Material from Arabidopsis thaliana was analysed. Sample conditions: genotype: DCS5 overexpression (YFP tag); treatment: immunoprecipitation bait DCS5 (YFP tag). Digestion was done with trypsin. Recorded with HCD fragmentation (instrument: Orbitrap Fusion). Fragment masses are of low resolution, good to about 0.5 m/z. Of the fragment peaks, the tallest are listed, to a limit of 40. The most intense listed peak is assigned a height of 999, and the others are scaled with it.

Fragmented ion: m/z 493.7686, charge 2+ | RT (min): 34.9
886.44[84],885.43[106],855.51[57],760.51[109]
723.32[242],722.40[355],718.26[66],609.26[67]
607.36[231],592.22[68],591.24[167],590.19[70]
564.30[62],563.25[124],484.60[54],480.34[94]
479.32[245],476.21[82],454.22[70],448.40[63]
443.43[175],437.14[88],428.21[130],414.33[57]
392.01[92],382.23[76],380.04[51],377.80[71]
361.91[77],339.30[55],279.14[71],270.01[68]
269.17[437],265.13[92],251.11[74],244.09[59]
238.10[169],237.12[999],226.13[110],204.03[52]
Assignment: TYDKPIHI
Probability correct: 99%
Formula: C46H71N11O13 | Mass error: -0.6 ppm | Cleavages seen: 7 of 7 | Order taken from the database: none
Fragment ions:
269.17 y(2)+
382.23 y(3)+
479.32 y(4)+
607.36 y(5)+
722.40 y(6)+
361.91 y(6)++
885.43 y(7)+
443.43 y(7)++
265.13 b(2)+
380.04 b(3)+
718.26 b(6)+
855.51 b(7)+
428.21 b(7)++
251.11 y(2)-H2O+
237.12 a(2)+
480.34 y(4)+ iso1